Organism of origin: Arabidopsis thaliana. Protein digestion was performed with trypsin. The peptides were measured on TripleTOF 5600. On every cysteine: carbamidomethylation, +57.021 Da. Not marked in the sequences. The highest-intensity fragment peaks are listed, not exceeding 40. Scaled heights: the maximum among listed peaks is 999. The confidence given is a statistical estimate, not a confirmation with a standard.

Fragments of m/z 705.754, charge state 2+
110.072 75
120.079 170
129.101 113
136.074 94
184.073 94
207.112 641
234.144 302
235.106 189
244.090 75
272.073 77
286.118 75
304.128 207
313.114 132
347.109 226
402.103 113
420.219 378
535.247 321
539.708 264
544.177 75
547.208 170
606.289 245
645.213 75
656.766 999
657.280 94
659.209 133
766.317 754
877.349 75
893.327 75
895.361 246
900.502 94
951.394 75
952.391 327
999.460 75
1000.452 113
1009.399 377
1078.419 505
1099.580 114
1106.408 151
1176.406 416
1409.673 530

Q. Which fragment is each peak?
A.
y2 +SK: 234.144
y3 +W: 420.219
y4 +D: 535.247
y5 +A: 606.289
y6 +C: 766.317
y7 +E: 895.361
y8 +G: 952.391
y9 +G: 1009.399
y10 +S[Phospho]: 1176.406
b2 +SF: 235.106
b3 +S[Phospho]: 402.103
y1-H2O: 129.101
y7-H2O: 877.349
y10-H3PO4: 1078.419
y10-H3PO4++: 539.708
b3-H3PO4: 304.128
b6-H3PO4: 547.208
a2: 207.112
precursor-H3PO4++: 656.766
internal-GGE: 244.090
immonium F: 120.079

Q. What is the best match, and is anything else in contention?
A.
1) SFS[Phospho]GGECADWSK (0.99)

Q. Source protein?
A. bZIP transcription factor 29 (BZIP29, Q8H1F0), residues 194 to 205 (shared; other genes: 2).

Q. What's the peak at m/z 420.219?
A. It is y3 at m/z 420.219: the last 3 residues (WSK), charge 1+.

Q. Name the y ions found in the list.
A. y2, y3, y4, y5, y6, y7, y8, y9 and y10.

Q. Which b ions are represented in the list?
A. b2 and b3.